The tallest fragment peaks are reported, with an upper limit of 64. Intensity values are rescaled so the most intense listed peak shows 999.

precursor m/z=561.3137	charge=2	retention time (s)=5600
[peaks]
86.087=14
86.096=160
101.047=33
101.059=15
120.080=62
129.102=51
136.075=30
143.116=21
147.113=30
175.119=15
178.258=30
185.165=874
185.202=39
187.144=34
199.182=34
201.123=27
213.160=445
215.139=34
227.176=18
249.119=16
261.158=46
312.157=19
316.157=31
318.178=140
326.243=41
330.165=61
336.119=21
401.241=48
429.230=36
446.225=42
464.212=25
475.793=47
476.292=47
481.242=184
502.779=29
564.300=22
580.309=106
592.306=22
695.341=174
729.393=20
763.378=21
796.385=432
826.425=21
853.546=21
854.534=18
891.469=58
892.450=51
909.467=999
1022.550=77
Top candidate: VILTDVYGNK [almost certain]
Backbone bonds with an ion: 9 of 9 | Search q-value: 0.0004 | Observed mass: 1120.613 Da | Residues the ladder does not order: none
Annotation: 86.096 immonium L/I | 129.102 y(1)-H2O | 136.075 immonium Y | 147.113 y(1) | 185.165 a(2) | 187.144 int. LT-CO | 199.182 int. IL-CO | 213.160 b(2) | 215.139 int. LT | 227.176 int. IL | 261.158 y(2) | 312.157 int. LTD-H2O | 318.178 y(3) | 326.243 b(3) | 330.165 int. LTD | 464.212 y(4)-NH3 | 481.242 y(4) | 502.779 y(9)-H2O²⁺ | 580.309 y(5) | 695.341 y(6) | 796.385 y(7) | 891.469 y(8)-H2O | 892.450 y(8)-NH3 | 909.467 y(8) | 1022.550 y(9)

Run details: Sample details: organism: Saccharomyces cerevisiae. Proteins were digested with trypsin. Tandem mass spectra were obtained by HCD.